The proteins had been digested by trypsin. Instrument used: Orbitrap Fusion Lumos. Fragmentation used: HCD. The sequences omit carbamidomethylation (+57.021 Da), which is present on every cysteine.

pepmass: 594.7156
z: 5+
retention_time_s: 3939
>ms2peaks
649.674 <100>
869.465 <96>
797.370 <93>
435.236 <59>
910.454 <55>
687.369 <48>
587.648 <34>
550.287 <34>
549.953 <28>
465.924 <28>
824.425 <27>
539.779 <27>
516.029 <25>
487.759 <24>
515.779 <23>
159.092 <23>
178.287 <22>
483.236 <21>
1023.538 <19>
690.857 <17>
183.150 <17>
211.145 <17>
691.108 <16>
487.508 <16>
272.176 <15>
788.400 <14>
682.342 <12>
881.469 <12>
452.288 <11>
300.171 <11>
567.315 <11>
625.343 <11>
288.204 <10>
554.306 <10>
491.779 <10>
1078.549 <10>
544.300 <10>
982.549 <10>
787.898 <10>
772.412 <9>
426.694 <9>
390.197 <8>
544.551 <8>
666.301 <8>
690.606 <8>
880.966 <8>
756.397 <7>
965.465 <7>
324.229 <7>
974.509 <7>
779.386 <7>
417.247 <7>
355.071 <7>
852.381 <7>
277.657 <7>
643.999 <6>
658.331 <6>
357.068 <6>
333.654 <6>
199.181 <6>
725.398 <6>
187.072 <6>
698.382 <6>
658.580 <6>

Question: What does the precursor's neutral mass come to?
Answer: 2968.542 Da [(m/z − 1.00728) × 5].

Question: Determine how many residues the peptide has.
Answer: The peptide is 24 residues long.

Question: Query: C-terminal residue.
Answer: R, arginine.

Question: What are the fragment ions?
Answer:
| m/z | ion |
|---|---|
| 288.204 | y2 |
| 417.247 | y3 |
| 554.306 | y4 |
| 277.657 | y4²⁺ |
| 625.343 | y5 |
| 772.412 | y6 |
| 869.465 | y7 |
| 435.236 | y7²⁺ |
| 982.549 | y8 |
| 491.779 | y8²⁺ |
| 698.382 | y11²⁺ |
| 465.924 | y11³⁺ |
| 824.425 | y13²⁺ |
| 549.953 | y13³⁺ |
| 880.966 | y14²⁺ |
| 587.648 | y14³⁺ |
| 649.674 | y15³⁺ |
| 687.369 | y16³⁺ |
| 211.145 | b2 |
| 324.229 | b3 |
| 452.288 | b4 |
| 567.315 | b5 |
| 682.342 | b6 |
| 797.370 | b7 |
| 910.454 | b8 |
| 1023.538 | b9 |
| 787.898 | b13²⁺ |
| 550.287 | b5-NH3 |
| 779.386 | b13-NH3²⁺ |
| 183.150 | a2 |
| 272.176 | internal IW-CO |
| 300.171 | internal IW |
| 159.092 | W immonium |
| 788.400 | b13²⁺ isotope |
| 881.469 | y14²⁺ isotope |

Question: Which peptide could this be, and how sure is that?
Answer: PLLQDDDIIWIHDYHLLPFAHELR
ID confidence: confident
Lower-ranked matches: none close

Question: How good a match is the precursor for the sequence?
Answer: The expected m/z is 594.7120, making the error +6.1 ppm.